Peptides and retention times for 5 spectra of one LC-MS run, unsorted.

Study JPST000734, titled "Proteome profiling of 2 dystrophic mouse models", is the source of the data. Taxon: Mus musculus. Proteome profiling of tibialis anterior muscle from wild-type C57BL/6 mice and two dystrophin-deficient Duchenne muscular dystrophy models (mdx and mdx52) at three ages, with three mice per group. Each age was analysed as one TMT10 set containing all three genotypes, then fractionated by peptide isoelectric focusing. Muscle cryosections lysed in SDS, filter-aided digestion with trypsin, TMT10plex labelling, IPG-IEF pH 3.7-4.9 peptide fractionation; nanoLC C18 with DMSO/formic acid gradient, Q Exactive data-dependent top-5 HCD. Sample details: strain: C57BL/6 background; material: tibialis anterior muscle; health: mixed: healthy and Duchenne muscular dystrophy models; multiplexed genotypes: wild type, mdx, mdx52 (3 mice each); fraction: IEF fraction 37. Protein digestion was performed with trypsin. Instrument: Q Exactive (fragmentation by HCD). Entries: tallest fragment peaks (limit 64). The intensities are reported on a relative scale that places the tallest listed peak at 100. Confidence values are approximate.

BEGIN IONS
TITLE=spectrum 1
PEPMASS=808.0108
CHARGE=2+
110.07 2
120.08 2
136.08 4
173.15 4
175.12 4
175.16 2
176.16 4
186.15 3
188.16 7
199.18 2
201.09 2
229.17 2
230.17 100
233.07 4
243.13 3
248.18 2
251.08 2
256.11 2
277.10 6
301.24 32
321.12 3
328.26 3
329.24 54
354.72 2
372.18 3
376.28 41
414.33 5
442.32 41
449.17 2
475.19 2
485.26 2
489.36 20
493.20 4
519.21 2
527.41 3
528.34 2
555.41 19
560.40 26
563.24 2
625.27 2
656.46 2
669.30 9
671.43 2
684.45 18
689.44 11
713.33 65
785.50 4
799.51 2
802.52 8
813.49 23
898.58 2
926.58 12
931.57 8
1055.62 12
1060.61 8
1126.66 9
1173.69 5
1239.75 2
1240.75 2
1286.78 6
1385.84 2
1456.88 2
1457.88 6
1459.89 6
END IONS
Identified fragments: 376.28 [y(1)], 489.36 [y(2)], 560.40 [y(3)], 689.44 [y(4)], 802.52 [y(5)], 931.57 [y(6)], 1060.61 [y(7)], 1173.69 [y(8)], 1286.78 [y(9)], 329.24 [b(1)], 442.32 [b(2)], 555.41 [b(3)], 684.45 [b(4)], 813.49 [b(5)], 926.58 [b(6)], 1055.62 [b(7)], 1126.66 [b(8)], 1239.75 [b(9)], 671.43 [y(4)-H2O], 785.50 [y(5)-NH3], 301.24 [a(1)], 414.33 [a(2)], 527.41 [a(3)], 656.46 [a(4)], 898.58 [a(6)], 201.09 [EA internal], 243.13 [LE internal], 372.18 [LEE internal], 485.26 [LLEE internal], 230.17 [whole tag], 1240.75 [b(9) M+1]
Match: (+229.16)-VLLEELEALK(+229.16)
How sure: firm
RT (min): 59.4

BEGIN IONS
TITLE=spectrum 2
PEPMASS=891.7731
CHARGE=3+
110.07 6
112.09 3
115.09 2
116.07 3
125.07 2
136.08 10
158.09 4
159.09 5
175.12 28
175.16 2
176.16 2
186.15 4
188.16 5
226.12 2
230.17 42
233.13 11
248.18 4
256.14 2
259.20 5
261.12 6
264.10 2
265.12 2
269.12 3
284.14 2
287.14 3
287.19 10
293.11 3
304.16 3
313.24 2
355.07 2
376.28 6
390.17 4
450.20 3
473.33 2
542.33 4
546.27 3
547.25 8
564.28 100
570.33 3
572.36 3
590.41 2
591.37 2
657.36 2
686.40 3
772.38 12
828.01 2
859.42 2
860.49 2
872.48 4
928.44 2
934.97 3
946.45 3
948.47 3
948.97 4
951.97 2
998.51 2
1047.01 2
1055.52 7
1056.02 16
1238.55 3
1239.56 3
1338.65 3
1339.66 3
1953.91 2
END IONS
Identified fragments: 175.12 [y(1)], 304.16 [y(2)], 564.28 [y(4)], 287.19 [b(1)], 570.33 [b(3)], 657.36 [b(4)], 772.38 [b(5)], 859.42 [b(6)], 946.45 [b(7)], 1238.55 [b(9)], 948.47 [b(12)²⁺], 1055.52 [b(14)²⁺], 158.09 [y(1)-NH3], 287.14 [y(2)-NH3], 450.20 [y(3)-NH3], 546.27 [y(4)-H2O], 547.25 [y(4)-NH3], 928.44 [b(7)-H2O], 1047.01 [b(14)-NH3²⁺], 259.20 [a(1)], 542.33 [a(3)], 233.13 [PY-CO internal], 256.14 [PW-CO internal], 261.12 [PY internal], 265.12 [YE-CO internal], 284.14 [PW internal], 293.11 [YE internal], 390.17 [PYE internal], 572.36 [K(+229.16)VD internal], 686.40 [NK(+229.16)VD internal], 112.09 [imm R-NH3], 136.08 [imm Y], 159.09 [imm W], 230.17 [whole tag], 948.97 [b(12)²⁺ M+1], 1056.02 [b(14)²⁺ M+1], 1239.56 [b(9) M+1]
Match: (+229.16)-GPWSDSSYEWNK(+229.16)VDPYER
How sure: firm
RT (min): 48.1

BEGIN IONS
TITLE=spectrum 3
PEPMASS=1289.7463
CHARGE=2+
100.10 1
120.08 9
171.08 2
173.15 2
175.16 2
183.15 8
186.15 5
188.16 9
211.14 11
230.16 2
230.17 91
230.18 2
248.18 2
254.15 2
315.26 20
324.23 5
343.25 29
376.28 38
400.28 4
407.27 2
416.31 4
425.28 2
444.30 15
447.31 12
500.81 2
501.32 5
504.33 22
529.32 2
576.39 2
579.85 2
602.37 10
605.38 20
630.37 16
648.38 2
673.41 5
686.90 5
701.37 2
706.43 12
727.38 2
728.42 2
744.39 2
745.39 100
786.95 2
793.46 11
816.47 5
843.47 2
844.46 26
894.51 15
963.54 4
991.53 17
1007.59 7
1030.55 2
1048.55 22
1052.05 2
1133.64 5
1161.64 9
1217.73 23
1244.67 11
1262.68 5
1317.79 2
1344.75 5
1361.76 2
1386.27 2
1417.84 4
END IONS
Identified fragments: 376.28 [y(1)], 447.31 [y(2)], 504.33 [y(3)], 605.38 [y(4)], 706.43 [y(5)], 793.46 [y(6)], 894.51 [y(7)], 1007.59 [y(8)], 1217.73 [y(10)], 1417.84 [y(12)], 343.25 [b(1)], 444.30 [b(2)], 501.32 [b(3)], 630.37 [b(4)], 745.39 [b(5)], 844.46 [b(6)], 991.53 [b(7)], 1048.55 [b(8)], 1161.64 [b(9)], 1262.68 [b(10)], 1361.76 [b(11)], 727.38 [b(5)-H2O], 1030.55 [b(8)-H2O], 1244.67 [b(10)-H2O], 315.26 [a(1)], 416.31 [a(2)], 602.37 [a(4)], 816.47 [a(6)], 963.54 [a(7)], 1133.64 [a(9)], 183.15 [PL-CO internal], 211.14 [PL internal], 324.23 [PLI internal], 425.28 [PLIT internal], 120.08 [imm F], 230.17 [whole tag]
Match: (+229.16)-LTGEDVFGITVPLITSTTGAK(+229.16)
How sure: firm
RT (min): 60.3

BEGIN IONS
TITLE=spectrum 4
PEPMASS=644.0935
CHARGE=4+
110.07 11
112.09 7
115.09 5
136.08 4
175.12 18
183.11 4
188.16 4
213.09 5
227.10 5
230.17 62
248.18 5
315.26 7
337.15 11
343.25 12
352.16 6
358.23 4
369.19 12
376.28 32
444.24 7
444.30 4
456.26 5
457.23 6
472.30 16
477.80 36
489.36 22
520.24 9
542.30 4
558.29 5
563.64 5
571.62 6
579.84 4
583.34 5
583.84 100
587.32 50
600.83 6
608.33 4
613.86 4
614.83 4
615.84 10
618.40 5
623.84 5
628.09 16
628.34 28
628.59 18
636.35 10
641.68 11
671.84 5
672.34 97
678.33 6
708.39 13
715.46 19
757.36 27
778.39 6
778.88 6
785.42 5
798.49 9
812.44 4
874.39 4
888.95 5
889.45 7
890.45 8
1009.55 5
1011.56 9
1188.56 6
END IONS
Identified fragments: 376.28 [y(1)], 489.36 [y(2)], 618.40 [y(3)], 715.46 [y(4)], 358.23 [y(4)²⁺], 615.84 [y(8)²⁺], 343.25 [b(1)], 472.30 [b(2)], 587.32 [b(3)], 444.24 [b(6)²⁺], 558.29 [b(8)²⁺], 614.83 [b(9)²⁺], 672.34 [b(10)²⁺], 778.39 [b(12)²⁺], 798.49 [y(5)-CH4SO], 583.84 [y(8)-CH4SO²⁺], 315.26 [a(1)], 444.30 [a(2)], 628.09 [prec-CH4SO⁴⁺], 369.19 [PDR internal], 112.09 [imm R-NH3], 230.17 [whole tag], 628.34 [prec-CH4SO⁴⁺ M+1], 628.59 [prec-CH4SO⁴⁺ M+2], 778.88 [b(12)²⁺ M+1]
Match: (+229.16)-LEDSGRNNLDPDRM(+15.99)PEIK(+229.16)
How sure: firm
RT (min): 32.1

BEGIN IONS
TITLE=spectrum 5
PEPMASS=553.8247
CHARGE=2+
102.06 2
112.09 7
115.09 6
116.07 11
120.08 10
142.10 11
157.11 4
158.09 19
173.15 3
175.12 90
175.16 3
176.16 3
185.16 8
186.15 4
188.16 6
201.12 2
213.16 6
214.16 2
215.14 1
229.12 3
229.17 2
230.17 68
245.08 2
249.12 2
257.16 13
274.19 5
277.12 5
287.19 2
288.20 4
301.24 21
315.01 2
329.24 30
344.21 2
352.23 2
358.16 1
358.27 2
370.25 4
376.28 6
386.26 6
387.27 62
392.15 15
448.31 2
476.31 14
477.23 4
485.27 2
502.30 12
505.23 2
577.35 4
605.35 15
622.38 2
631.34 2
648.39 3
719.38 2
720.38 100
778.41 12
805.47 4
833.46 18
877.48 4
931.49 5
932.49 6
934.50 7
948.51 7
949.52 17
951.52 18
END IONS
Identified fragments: 175.12 [y(1)], 274.19 [y(2)], 387.27 [y(3)], 502.30 [y(4)], 631.34 [y(5)], 778.41 [y(6)], 329.24 [b(1)], 476.31 [b(2)], 605.35 [b(3)], 720.38 [b(4)], 833.46 [b(5)], 157.11 [y(1)-H2O], 158.09 [y(1)-NH3], 257.16 [y(2)-NH3], 370.25 [y(3)-NH3], 485.27 [y(4)-NH3], 301.24 [a(1)], 448.31 [a(2)], 577.35 [a(3)], 805.47 [a(5)], 185.16 [IV-CO internal], 201.12 [DI-CO internal], 213.16 [IV internal], 229.12 [DI internal], 245.08 [ED internal], 249.12 [FE-CO internal], 277.12 [FE internal], 358.16 [EDI internal], 392.15 [FED internal], 505.23 [FEDI internal], 102.06 [imm E], 112.09 [imm R-NH3], 120.08 [imm F], 230.17 [whole tag]
Match: (+229.16)-VFEDIVR
How sure: firm
RT (min): 46.5